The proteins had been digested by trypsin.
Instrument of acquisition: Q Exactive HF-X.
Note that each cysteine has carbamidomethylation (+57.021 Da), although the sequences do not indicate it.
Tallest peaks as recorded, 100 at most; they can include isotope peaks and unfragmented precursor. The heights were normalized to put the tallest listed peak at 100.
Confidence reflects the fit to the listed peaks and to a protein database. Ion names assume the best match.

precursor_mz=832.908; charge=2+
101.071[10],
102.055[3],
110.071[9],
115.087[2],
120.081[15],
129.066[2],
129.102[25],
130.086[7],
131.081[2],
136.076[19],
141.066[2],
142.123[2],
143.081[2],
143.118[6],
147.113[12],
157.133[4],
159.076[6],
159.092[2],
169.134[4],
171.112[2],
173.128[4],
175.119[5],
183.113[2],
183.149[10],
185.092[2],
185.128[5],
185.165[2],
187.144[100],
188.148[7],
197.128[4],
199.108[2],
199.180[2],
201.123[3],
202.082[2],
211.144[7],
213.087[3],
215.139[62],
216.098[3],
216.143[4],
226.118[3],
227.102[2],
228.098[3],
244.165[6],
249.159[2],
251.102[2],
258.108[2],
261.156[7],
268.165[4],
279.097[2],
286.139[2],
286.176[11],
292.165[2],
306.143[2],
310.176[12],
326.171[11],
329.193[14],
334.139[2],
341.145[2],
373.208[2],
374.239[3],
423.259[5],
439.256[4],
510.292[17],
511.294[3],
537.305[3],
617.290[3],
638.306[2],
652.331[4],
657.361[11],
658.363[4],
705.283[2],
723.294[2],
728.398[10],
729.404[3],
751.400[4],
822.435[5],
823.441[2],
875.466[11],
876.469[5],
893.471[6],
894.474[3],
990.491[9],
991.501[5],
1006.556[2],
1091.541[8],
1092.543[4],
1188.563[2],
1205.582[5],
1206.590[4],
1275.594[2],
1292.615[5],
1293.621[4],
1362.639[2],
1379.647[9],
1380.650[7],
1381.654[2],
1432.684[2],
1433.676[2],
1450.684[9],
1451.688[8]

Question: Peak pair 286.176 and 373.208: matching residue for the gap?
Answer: Observed difference: 87.032. Matching residue: serine (S). Residue mass: 87.032.

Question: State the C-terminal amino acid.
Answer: That is lysine (K).

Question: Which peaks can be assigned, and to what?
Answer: {"120.081": "immonium F", "129.102": "y1-H2O+", "130.086": "y1-NH3+", "131.081": "internal AS-CO", "136.076": "immonium Y", "141.066": "internal AS-H2O", "147.113": "y1+", "157.133": "internal LA-CO", "159.076": "internal AS", "173.128": "internal SL-CO", "183.113": "internal SL-H2O", "185.128": "internal LA", "187.144": "a2+", "188.148": "a2+ M+1", "197.128": "b2-H2O+", "201.123": "internal SL", "202.082": "internal SN", "215.139": "b2+", "216.098": "internal NT", "216.143": "b2+ M+1", "268.165": "b3-H2O+", "286.176": "b3+", "292.165": "y2-H2O+", "306.143": "internal AFS", "310.176": "y2+", "334.139": "internal DFA", "373.208": "b4+", "423.259": "y3+", "510.292": "y4+", "511.294": "y4+ M+1", "657.361": "y5+", "658.363": "y5+ M+1", "728.398": "y6+", "729.404": "y6+ M+1", "875.466": "y7+", "876.469": "y7+ M+1", "990.491": "y8+", "991.501": "y8+ M+1", "1091.541": "y9+", "1092.543": "y9+ M+1", "1188.563": "y10-NH3+", "1205.582": "y10+", "1206.590": "y10+ M+1", "1275.594": "y11-NH3+", "1292.615": "y11+", "1293.621": "y11+ M+1", "1379.647": "y12+", "1380.650": "y12+ M+1", "1381.654": "y12+ M+2", "1432.684": "y13-H2O+", "1433.676": "y13-H2O+ M+1", "1450.684": "y13+", "1451.688": "y13+ M+1"}

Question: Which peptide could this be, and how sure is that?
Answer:
1. TLASSNTDFAFSLYK (confidence 0.99)

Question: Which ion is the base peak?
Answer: For m/z 187.144, the assignment is a2+: the first 2 residues (TL), charge 1+, minus CO.

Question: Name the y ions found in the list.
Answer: y1, y2, y3, y4, y5, y6, y7, y8, y9, y10, y11, y12 and y13.